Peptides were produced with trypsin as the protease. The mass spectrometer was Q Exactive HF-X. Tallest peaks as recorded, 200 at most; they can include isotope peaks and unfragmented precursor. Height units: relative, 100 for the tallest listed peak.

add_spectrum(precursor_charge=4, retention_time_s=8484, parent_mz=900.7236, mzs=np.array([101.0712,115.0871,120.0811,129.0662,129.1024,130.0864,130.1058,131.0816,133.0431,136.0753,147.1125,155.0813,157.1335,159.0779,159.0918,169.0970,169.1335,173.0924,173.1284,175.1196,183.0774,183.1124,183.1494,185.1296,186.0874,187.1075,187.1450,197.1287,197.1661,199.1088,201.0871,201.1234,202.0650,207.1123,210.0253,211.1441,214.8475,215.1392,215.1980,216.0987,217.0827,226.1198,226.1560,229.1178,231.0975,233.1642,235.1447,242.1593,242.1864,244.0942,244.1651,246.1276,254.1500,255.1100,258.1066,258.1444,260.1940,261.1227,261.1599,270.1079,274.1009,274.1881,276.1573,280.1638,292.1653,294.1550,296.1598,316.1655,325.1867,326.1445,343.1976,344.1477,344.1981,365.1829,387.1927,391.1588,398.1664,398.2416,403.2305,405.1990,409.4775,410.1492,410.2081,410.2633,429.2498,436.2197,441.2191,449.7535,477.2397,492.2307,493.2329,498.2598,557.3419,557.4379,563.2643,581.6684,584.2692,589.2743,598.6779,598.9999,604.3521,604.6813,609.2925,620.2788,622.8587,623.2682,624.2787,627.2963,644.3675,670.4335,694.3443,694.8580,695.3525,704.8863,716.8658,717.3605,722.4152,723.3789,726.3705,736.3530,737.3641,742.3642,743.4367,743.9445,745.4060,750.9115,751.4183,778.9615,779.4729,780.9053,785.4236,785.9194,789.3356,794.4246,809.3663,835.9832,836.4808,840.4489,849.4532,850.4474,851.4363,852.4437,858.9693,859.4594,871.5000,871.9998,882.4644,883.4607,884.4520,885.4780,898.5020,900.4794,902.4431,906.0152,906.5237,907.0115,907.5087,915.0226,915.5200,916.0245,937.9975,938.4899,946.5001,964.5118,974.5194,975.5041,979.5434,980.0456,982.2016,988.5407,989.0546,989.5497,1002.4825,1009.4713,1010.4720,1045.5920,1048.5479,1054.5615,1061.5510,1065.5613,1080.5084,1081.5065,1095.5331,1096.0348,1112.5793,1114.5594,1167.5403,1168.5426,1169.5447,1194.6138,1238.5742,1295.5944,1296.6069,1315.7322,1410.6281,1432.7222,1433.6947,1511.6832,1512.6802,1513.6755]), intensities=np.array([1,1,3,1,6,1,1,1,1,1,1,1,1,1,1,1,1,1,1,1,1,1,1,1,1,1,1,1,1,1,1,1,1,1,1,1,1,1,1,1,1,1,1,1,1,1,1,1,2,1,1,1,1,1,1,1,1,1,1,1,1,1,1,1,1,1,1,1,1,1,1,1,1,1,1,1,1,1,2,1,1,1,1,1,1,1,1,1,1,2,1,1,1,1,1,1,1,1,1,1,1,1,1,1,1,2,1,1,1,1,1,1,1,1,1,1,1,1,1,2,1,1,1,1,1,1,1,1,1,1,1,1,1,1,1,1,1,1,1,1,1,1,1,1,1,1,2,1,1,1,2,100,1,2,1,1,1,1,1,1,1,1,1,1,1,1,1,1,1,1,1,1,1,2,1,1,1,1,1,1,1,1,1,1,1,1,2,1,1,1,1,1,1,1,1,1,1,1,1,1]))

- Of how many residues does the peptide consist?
  Residue count: 34.

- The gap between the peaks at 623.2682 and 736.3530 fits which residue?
  That is a gap of 113.0848, so it matches leucine or isoleucine (L/I) (residue mass 113.0841).

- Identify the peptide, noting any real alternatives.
  LKPAFIKPFGTITAANASFLTDGASAC(cam)LLMSEEK
Match confidence: very likely, 90%
Other candidates: none close

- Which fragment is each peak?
    120.0811 immonium F
  129.1024 y1-H2O
  130.0864 y1-NH3
  130.1058 y1-H2O+i
  133.0431 immonium C(cam)
  147.1125 y1
  197.1287 b4-NH3^2
  216.0987 internal GAS
  242.1864 b2
  244.0942 internal DGA
  258.1444 y2-H2O
  274.1009 internal TDG
  276.1573 y2
  316.1655 internal PAF
  387.1927 y3-H2O
  405.1990 y3
  429.2498 internal PAFI
  492.2307 y4
  493.2329 y4+i
  557.3419 b5
  584.2692 y10^2
  623.2682 y5
  670.4335 b6
  736.3530 y6
  743.4367 b14^2
  743.9445 b14^2+i
  778.9615 b15^2
  835.9832 b16^2
  836.4808 b16^2+i
  849.4532 y7
  871.5000 b17^2
  871.9998 b17^2+i
  906.0152 b18-H2O^2
  906.5237 b18-H2O^2+i
  915.0226 b18^2
  915.5200 b18^2+i
  916.0245 b18^2+2i
  979.5434 b19-H2O^2
  980.0456 b19-H2O^2+i
  988.5407 b19^2
  1009.4713 y8
  1010.4720 y8+i
  1080.5084 y9
  1081.5065 y9+i
  1167.5403 y10
  1168.5426 y10+i
  1169.5447 y10+2i
  1238.5742 y11
  1295.5944 y12
  1296.6069 y12+i
  1410.6281 y13
  1511.6832 y14
  1512.6802 y14+i
  1513.6755 y14+2i

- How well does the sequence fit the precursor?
  With a calculated m/z of 900.7177, the error comes to +6.6 ppm.